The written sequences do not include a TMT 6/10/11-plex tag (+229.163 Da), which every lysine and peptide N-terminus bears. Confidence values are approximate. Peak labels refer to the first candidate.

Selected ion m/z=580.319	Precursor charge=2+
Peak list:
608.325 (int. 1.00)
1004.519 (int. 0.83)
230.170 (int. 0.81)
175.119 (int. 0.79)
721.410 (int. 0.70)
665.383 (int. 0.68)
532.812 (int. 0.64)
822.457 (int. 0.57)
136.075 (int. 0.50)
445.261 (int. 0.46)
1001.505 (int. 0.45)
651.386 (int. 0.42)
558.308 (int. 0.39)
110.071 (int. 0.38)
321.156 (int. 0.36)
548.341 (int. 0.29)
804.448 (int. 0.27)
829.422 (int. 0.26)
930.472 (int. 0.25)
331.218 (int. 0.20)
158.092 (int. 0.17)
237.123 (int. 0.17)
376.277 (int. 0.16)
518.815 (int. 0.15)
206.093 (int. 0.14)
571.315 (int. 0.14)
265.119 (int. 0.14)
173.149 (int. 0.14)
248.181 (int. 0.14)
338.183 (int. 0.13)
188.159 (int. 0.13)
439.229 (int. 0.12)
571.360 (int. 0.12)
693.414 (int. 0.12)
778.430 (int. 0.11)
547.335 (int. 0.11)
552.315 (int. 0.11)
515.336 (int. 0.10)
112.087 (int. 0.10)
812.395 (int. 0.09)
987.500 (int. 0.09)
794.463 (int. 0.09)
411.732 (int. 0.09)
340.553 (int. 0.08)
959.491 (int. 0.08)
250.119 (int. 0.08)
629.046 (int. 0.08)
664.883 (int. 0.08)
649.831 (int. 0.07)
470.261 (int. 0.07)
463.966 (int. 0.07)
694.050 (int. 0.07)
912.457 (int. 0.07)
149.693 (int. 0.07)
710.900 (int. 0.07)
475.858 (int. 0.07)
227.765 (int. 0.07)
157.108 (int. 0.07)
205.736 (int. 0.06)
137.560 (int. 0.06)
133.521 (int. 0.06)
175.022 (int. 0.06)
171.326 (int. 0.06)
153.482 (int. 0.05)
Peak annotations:
m/z 175.119: y1
m/z 338.183: y2
m/z 439.229: y3
m/z 552.315: y4
m/z 829.422: y6
m/z 331.218: b1
m/z 445.261: b2
m/z 608.325: b3
m/z 721.410: b4
m/z 822.457: b5
m/z 157.108: y1-H2O
m/z 158.092: y1-NH3
m/z 321.156: y2-NH3
m/z 812.395: y6-NH3
m/z 804.448: b5-H2O
m/z 693.414: a4
m/z 794.463: a5
m/z 571.315: p-H2O^2
m/z 237.123: int(TY-CO)
m/z 265.119: int(TY)
m/z 112.087: immonium R-NH3
m/z 136.075: immonium Y
m/z 230.170: whole tag
Peptide matches:
  TNYLTYR: 0.99
Mods: only the fixed ones
Molecular formula: C50[13C]4H83N12[15N]O15
Intensity explained: 51%
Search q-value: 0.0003
From protein: Vascular endothelial growth factor receptor 1 (FLT1, A0A8C0NYS8)
Organism: Canis lupus
Neutral mass: 1158.623 Da
Residues the ladder does not order: none

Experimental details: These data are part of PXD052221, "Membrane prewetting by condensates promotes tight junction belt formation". Species of origin: Canis lupus familiaris. Sample details: strain: MDCK-II. Protease for the digest: trypsin. For these measurements the instrument was Orbitrap Fusion Lumos.